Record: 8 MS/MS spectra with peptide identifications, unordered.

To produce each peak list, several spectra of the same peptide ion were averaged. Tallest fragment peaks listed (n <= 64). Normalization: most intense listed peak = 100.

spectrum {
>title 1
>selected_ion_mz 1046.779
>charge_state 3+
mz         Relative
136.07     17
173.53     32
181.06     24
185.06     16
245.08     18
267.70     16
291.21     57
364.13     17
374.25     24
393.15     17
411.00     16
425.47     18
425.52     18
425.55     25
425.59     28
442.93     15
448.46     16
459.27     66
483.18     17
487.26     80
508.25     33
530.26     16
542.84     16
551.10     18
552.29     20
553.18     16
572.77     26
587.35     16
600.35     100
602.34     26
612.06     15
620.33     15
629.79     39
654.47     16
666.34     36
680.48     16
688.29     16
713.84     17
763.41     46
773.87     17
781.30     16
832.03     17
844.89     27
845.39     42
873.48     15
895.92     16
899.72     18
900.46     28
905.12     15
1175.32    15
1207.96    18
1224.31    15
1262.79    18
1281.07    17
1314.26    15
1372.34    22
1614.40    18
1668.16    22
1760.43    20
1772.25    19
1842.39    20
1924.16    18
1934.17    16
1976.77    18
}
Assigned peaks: 291.21 y1 +K(itraq4), 552.29 y3 +NM(ox), 666.34 y4 +N, 487.26 b3 +(itraq4)-DNL, 600.35 b4 +I, 763.41 b5 +Y, 900.46 b6 +H, 508.25 b7++ +D, 572.77 b8++ +E, 629.79 b9++ +N, 374.25 y2-CH4SO, 602.34 y4-CH4SO, 1976.77 y15-H2O, 713.84 b11-H3PO4++, 844.89 b13-H3PO4++, 459.27 a3, 245.08 DE internal, 136.07 imm. Y, 845.39 b13-H3PO4++ isotope
Match: (itraq4)-DNLIYHDENVS(ph)FDIDDNNDNNM(ox)K(itraq4)
P(correct): 99%
Alternative assignments: none close
Elemental formula: C122[13C]6H193N34[15N]2O52PS

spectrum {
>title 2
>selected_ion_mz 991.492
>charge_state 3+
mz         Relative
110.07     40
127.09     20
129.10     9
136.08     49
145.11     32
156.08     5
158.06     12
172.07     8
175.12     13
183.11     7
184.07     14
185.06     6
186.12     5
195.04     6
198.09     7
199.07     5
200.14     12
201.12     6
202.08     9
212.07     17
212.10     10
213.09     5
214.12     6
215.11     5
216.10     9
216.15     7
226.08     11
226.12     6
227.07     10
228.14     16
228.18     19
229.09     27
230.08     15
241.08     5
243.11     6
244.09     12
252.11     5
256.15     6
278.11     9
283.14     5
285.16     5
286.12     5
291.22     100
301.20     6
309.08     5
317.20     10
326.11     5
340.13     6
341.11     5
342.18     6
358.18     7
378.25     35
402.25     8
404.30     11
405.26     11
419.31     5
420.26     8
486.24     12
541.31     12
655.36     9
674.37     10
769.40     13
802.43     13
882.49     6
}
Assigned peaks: 291.22 y1 +K(itraq4), 378.25 y2 +S, 541.31 y3 +Y, 655.36 y4 +N, 769.40 y5 +N, 882.49 y6 +I, 216.15 b1 +(itraq4)-A, 317.20 b2 +T, 674.37 b5 +PPY, 802.43 b6 +Q, 285.16 GNL internal, 286.12 NGN internal, 342.18 INN internal, 358.18 PPY internal, 486.24 PPYQ internal, 136.08 imm. Y, 145.11 cleaved tag
Match: (itraq4)-ATPPYQYNGNLIQNNEEINNYSK(itraq4)
P(correct): 90%
Alternative assignments: none close
Elemental formula: C125[13C]6H198N34[15N]2O43

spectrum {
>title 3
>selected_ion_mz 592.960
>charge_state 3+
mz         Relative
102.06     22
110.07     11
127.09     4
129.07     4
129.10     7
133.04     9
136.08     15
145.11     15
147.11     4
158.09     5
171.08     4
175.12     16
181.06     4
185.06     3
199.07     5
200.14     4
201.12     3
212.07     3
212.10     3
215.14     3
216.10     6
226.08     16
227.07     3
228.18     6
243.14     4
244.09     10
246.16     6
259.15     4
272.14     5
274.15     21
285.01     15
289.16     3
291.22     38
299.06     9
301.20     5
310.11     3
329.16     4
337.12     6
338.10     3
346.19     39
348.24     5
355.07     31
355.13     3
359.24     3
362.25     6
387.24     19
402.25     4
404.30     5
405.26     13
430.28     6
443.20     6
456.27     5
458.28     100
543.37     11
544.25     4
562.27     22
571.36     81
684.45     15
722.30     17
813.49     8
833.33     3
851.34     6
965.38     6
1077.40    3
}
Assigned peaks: 175.12 y1 +R, 289.16 y2 +N, 346.19 y3 +G, 274.15 b1 +(itraq4)-E, 387.24 b2 +I, 458.28 b3 +A, 571.36 b4 +L, 684.45 b5 +I, 813.49 b6 +E, 158.09 y1-NH3, 272.14 y2-NH3, 329.16 y3-NH3, 443.20 y4-NH3, 544.25 y5-NH3, 833.33 y7-NH3, 246.16 a1, 359.24 a2, 430.28 a3, 543.37 a4, 215.14 IE-CO internal, 216.10 TN internal, 226.08 EN-H2O internal, 243.14 IE internal, 244.09 EN internal, 102.06 imm. E, 133.04 imm. C(cam), 145.11 cleaved tag
Match: (itraq4)-EIALIENEC(cam)TNGNR
P(correct): 99%
Alternative assignments: none close
Elemental formula: C69[13C]3H121N22[15N]O27S

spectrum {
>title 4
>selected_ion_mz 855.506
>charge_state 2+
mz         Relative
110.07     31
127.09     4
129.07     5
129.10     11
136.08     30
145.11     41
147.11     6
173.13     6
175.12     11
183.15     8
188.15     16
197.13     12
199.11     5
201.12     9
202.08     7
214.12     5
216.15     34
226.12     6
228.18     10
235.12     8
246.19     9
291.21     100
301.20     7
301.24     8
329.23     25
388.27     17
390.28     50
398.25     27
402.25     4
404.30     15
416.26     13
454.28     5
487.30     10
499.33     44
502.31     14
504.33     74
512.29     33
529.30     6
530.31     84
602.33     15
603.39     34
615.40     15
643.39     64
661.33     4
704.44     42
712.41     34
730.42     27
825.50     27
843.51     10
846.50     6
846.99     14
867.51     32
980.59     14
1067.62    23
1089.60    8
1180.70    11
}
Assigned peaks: 291.21 y1 +K(itraq4), 390.28 y2 +V, 504.33 y3 +N, 603.39 y4 +V, 704.44 y5 +T, 867.51 y6 +Y, 980.59 y7 +L, 1067.62 y8 +S, 1180.70 y9 +L, 216.15 b1 +(itraq4)-A, 329.23 b2 +I, 416.26 b3 +S, 530.31 b4 +N, 643.39 b5 +L, 730.42 b6 +S, 843.51 b7 +L, 487.30 y3-NH3, 398.25 b3-H2O, 512.29 b4-H2O, 712.41 b6-H2O, 825.50 b7-H2O, 1089.60 b9-H2O, 188.15 a1, 301.24 a2, 388.27 a3, 502.31 a4, 615.40 a5, 846.50 precursor-H2O++, 846.99 precursor-NH3++, 173.13 IS-CO internal, 201.12 IS internal, 202.08 SN internal, 214.12 VN internal, 136.08 imm. Y, 145.11 cleaved tag
Match: (itraq4)-AISNLSLYTVNVK(itraq4)
P(correct): 99%
Alternative assignments: none close
Elemental formula: C72[13C]6H132N18[15N]2O22

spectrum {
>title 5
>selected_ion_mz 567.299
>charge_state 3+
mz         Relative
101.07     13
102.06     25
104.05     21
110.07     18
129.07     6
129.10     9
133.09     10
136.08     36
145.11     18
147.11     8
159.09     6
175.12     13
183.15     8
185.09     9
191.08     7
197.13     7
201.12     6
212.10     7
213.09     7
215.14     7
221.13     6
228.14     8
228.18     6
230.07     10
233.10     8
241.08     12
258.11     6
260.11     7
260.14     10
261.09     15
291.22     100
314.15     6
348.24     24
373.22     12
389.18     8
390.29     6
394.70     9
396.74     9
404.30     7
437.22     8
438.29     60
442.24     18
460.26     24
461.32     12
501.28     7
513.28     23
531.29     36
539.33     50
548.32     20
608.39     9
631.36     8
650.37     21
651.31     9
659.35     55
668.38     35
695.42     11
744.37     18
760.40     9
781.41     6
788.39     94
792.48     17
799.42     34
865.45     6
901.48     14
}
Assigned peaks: 291.22 y1 +K(itraq4), 438.29 y2 +F, 539.33 y3 +T, 668.38 y4 +E, 799.42 y5 +M, 260.14 b1 +(itraq4)-D, 373.22 b2 +L, 460.26 b3 +S, 531.29 b4 +A, 659.35 b5 +Q, 788.39 b6 +E, 901.48 b7 +I, 650.37 y4-H2O, 781.41 y5-H2O, 442.24 b3-H2O, 513.28 b4-H2O, 631.36 a5, 760.40 a6, 201.12 LS internal, 233.10 ME-CO internal, 258.11 QE internal, 261.09 ME internal, 101.07 imm. Q, 102.06 imm. E, 104.05 imm. M, 145.11 cleaved tag
Match: (itraq4)-DLSAQEIMETFK(itraq4)
P(correct): 99%
Alternative assignments: none close
Elemental formula: C69[13C]6H122N16[15N]2O24S

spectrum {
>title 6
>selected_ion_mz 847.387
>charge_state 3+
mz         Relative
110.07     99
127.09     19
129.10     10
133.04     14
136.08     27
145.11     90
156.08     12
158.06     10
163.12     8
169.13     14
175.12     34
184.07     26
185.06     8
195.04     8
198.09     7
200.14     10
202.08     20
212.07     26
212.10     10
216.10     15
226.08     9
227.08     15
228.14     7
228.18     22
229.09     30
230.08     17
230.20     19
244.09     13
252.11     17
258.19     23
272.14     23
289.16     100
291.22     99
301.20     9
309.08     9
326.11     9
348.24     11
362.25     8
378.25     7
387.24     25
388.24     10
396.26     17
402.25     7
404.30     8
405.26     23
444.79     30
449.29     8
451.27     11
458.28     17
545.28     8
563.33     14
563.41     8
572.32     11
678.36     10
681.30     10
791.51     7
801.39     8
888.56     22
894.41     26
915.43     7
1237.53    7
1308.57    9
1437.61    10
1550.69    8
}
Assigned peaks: 175.12 y1 +R, 289.16 y2 +N, 681.30 y5 +NYD, 894.41 y7 +NV, 1237.53 y10 +NND, 1308.57 y11 +A, 1437.61 y12 +E, 1550.69 y13 +I, 272.14 y2-NH3, 133.04 imm. C(cam), 136.08 imm. Y, 145.11 cleaved tag
Match: (itraq4)-C(cam)VS(ph)FK(itraq4)IEANNDNVNYDNR
P(correct): 90%
Alternative assignments: none close
Elemental formula: C98[13C]6H163N30[15N]2O38PS

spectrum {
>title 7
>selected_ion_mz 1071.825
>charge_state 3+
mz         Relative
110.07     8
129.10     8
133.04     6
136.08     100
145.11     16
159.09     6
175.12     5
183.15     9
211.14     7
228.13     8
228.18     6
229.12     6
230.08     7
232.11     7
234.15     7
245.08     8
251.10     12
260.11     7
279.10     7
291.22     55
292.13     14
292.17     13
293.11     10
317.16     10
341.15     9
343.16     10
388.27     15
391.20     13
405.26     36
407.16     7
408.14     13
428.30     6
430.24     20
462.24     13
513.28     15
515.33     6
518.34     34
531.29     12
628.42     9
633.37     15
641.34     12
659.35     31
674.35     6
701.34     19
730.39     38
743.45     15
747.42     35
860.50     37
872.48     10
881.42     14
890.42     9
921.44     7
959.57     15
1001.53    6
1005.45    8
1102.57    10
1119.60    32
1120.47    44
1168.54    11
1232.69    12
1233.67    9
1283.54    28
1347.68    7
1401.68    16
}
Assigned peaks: 291.22 y1 +K(itraq4), 405.26 y2 +N, 518.34 y3 +L, 633.37 y4 +D, 747.42 y5 +N, 860.50 y6 +L, 959.57 y7 +V, 1119.60 y8 +C(cam), 1232.69 y9 +I, 317.16 b2 +(itraq4)-GD, 430.24 b3 +L, 531.29 b4 +T, 659.35 b5 +Q, 730.39 b6 +A, 890.42 b7 +C(cam), 1005.45 b8 +D, 1120.47 b9 +D, 1283.54 b10 +Y, 1102.57 y8-NH3, 513.28 b4-H2O, 641.34 b5-H2O, 228.13 LN internal, 229.12 DL internal, 230.08 ND internal, 232.11 C(cam)V-CO internal, 245.08 ED internal, 251.10 DY-CO internal, 260.11 C(cam)V internal, 279.10 DY internal, 292.13 YQ internal, 293.11 YE internal, 343.16 LND internal, 407.16 DYQ internal, 408.14 YED internal, 133.04 imm. C(cam), 136.08 imm. Y, 145.11 cleaved tag, 1233.67 y9 isotope
Match: (itraq4)-GDLTQAC(cam)DDYYEDYQIC(cam)VLNDLNK(itraq4)
P(correct): 99%
Alternative assignments: none close
Elemental formula: C132[13C]6H209N33[15N]2O49S2

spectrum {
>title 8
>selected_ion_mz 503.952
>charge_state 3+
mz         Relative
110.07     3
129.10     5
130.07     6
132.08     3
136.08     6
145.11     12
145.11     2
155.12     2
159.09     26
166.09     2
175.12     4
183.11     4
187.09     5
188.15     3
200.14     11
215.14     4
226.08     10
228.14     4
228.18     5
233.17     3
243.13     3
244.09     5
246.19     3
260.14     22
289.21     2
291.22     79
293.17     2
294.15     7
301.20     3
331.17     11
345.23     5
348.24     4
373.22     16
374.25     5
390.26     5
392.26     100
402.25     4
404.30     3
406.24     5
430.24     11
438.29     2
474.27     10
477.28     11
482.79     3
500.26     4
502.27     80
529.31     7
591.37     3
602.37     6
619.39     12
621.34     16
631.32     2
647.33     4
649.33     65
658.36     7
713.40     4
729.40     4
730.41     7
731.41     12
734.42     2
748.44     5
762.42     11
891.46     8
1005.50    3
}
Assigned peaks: 291.22 y1 +K(itraq4), 392.26 y2 +T, 619.39 y4 +NI, 748.44 y5 +E, 260.14 b1 +(itraq4)-D, 373.22 b2 +L, 502.27 b3 +E, 649.33 b4 +F, 762.42 b5 +I, 891.46 b6 +E, 1005.50 b7 +N, 374.25 y2-H2O, 602.37 y4-NH3, 731.41 y5-NH3, 631.32 b4-H2O, 345.23 a2, 474.27 a3, 621.34 a4, 734.42 a5, 200.14 NI-CO internal, 215.14 IT internal, 226.08 EN-H2O internal, 228.14 NI internal, 243.13 LE internal, 244.09 EN internal, 145.11 cleaved tag
Match: (itraq4)-DLEFIENITK(itraq4)
P(correct): 99%
Alternative assignments: none close
Elemental formula: C63[13C]6H112N14[15N]2O21

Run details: organism=Plasmodium falciparum. Acquired with HCD fragmentation.